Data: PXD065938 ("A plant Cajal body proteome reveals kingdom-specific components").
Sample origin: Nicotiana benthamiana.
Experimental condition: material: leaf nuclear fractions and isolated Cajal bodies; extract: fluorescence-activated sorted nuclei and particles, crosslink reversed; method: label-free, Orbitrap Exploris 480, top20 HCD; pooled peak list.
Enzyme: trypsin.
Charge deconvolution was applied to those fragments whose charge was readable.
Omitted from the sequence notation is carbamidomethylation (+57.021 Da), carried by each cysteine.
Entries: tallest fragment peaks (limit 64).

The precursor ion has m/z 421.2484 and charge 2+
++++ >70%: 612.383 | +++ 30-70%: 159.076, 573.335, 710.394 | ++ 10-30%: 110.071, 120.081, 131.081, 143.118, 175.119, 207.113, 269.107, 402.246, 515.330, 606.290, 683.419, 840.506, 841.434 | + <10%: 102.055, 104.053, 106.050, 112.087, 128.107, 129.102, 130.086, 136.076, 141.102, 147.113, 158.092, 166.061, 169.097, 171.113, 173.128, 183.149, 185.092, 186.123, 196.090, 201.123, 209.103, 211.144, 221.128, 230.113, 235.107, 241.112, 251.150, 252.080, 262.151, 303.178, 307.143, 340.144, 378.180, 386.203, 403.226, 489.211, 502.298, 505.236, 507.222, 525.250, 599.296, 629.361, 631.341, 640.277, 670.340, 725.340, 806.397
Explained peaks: 175.12 [y1], 303.18 [y2], 402.25 [y3], 515.33 [y4], 612.38 [y5], 683.42 [y6], 159.08 [b2], 230.11 [b3], 158.09 [y1-NH3], 131.08 [a2], 112.09 [immonium R-NH3]
Possible peptides: {"SAAPLVQR": "99%"}
Formula: C36H64N12O11
Calculated mass: 840.4818 Da
Error: +0.6 ppm
Cleavages seen: 6 of 7
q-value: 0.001
Precursor neutral mass: 840.482 Da
Residues the ladder does not order: S1-A2